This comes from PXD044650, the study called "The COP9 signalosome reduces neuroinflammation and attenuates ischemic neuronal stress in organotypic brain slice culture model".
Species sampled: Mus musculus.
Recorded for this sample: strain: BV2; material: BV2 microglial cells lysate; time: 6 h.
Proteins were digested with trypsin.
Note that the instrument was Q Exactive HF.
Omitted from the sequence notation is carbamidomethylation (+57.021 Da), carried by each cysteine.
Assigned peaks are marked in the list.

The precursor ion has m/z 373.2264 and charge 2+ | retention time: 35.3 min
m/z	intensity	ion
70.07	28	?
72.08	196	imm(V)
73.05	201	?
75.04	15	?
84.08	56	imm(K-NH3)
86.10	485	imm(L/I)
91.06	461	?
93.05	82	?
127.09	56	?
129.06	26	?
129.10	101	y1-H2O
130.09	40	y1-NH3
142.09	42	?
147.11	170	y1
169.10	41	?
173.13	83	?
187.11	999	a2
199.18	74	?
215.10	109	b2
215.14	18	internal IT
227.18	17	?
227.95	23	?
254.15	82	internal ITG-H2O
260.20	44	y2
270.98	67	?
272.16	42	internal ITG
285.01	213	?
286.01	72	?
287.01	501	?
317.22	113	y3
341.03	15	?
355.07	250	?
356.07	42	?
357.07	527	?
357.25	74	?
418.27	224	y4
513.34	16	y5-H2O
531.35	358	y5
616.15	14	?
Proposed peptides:
1. DVITGLK (95%)
PTMs: none
Chemical formula: C33H60N8O11
Mass error: +0.1 ppm
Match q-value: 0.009
Measured neutral mass: 744.438 Da
Order taken from the database: D1-V2